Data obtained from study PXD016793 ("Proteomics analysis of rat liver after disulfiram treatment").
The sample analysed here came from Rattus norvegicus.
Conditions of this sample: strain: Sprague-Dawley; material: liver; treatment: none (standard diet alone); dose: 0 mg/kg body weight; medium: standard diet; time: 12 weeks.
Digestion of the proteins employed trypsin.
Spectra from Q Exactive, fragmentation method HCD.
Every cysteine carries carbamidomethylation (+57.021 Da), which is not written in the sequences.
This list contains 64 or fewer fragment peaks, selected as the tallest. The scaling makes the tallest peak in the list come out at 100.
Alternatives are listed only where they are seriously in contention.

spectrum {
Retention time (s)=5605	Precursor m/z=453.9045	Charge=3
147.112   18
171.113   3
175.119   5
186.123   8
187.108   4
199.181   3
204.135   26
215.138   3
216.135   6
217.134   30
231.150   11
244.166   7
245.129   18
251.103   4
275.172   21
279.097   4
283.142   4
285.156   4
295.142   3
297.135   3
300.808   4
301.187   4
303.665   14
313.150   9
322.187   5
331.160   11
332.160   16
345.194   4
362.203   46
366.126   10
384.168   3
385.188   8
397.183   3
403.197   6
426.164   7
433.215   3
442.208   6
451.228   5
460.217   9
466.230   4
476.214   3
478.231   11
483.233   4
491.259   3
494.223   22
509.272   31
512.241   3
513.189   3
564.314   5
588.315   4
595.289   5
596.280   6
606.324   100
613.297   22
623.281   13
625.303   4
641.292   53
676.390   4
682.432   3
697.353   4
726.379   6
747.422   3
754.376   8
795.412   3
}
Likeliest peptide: KSDYFLPFSAGK - 50%; or KSDYFIPFSAGK - 50%
Leucine and isoleucine cannot be told apart here.
Observed mass: 1358.692 Da
Annotation, taking the likeliest candidate: 606.324 -> y6; 641.292 -> b5; 362.203 -> y4; 509.272 -> y5; 217.134 -> internal PF-CO; 204.135 -> y2; 494.223 -> b4; 613.297 -> a5; 275.172 -> y3; 245.129 -> internal PF; 147.112 -> y1; 332.160 -> internal PFS; 303.665 -> y6++; 623.281 -> b5-H2O; 331.160 -> b3; 460.217 -> internal PFSAG; 313.150 -> b3-H2O; 186.123 -> y2-H2O; 754.376 -> b6; 426.164 -> internal DYF; 726.379 -> a6; 403.197 -> internal PFSA; 216.135 -> b2; 251.103 -> internal DY-CO; 279.097 -> internal DY; 466.230 -> a4; 187.108 -> y2-NH3; 588.315 -> y6-H2O; 491.259 -> y5-H2O; 476.214 -> b4-H2O